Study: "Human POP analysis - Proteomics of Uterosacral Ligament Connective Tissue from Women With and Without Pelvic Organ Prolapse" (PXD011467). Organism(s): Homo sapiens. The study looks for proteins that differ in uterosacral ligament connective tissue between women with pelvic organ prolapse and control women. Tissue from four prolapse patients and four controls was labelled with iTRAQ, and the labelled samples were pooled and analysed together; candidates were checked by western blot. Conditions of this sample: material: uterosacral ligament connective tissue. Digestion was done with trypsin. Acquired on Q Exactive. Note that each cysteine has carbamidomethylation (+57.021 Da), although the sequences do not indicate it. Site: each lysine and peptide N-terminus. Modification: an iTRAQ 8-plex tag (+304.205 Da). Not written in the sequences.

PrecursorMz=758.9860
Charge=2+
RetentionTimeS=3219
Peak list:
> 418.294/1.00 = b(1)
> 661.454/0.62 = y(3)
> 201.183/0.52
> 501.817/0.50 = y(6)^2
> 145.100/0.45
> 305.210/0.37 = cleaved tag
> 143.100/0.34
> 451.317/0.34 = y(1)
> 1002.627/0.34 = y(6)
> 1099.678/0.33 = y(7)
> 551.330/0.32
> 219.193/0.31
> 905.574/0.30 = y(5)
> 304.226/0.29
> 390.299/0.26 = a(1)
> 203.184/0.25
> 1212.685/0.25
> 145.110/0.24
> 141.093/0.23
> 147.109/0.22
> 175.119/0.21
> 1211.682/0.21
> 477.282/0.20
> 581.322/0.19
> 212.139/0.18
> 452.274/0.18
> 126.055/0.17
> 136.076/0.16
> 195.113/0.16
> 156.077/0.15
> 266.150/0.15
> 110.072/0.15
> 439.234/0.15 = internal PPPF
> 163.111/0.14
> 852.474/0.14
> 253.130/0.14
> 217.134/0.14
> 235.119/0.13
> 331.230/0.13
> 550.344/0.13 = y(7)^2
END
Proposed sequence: LPPPFPLK
Estimated confidence: 98%
Calculated monoisotopic mass: 1515.9638 Da; Precursor mass error: -4.2 ppm